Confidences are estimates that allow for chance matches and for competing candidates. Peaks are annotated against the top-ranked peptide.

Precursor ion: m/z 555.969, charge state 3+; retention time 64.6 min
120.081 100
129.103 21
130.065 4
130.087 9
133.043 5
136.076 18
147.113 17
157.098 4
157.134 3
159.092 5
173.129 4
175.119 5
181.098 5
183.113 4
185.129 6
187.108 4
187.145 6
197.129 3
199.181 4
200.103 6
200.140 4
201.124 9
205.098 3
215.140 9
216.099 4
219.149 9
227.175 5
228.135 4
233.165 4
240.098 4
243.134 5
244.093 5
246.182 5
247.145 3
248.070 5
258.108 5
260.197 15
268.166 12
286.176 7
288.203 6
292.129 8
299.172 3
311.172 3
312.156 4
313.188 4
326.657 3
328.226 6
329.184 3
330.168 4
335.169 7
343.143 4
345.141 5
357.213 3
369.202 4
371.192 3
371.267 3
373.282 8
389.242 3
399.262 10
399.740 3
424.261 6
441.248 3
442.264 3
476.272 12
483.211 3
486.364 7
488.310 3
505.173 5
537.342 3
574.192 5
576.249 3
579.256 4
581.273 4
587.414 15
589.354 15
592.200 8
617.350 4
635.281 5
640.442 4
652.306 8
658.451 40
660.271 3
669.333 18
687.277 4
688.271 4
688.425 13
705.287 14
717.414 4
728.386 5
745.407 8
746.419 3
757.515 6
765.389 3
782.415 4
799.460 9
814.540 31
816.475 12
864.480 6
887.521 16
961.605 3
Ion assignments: y1 at 147.11, y2 at 260.20, y3 at 373.28, y3²⁺ at 187.15, y4 at 486.36, y5 at 587.41, y6 at 658.45, y7 at 757.52, y8 at 814.54, y9 at 961.61, b2 at 201.12, b5 at 576.25, b6 at 705.29, y1-H2O at 129.10, y1-NH3 at 130.09, y6-H2O at 640.44, y8-NH3²⁺ at 399.26, b2-H2O at 183.11, b3-H2O at 343.14, b6-H2O at 687.28, a2 at 173.13, int(GV) at 157.10, int(TL-H2O) at 197.13, int(LL-CO) at 199.18, int(FG) at 205.10, int(TL) at 215.14, int(TN) at 216.10, int(LL) at 227.18, int(GVA) at 228.14, int(NE) at 244.09, int(SC[+57.0215]) at 248.07, int(ATL-H2O) at 268.17, int(ATL) at 286.18, int(TLL) at 328.23, int(GVAT) at 329.18, int(TNE) at 345.14, int(C[+57.0215]TNE) at 505.17, imm(F) at 120.08, imm(C(cam)) at 133.04
Likeliest peptide: ISC[+57.0215]TNEFGVATLLIK
Estimated probability: 99%
Modifications: carbamidomethylation on C3
Elemental formula: C74H124N18O23S
Calculated monoisotopic mass: 1664.8807 Da
Share of listed intensity explained: 55%
Bond coverage: 11 of 14
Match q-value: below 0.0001
Order not fixed by the main ion series: I1-S2, C3-N5

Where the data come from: Digestion: trypsin. The peptide ions were fragmented by HCD.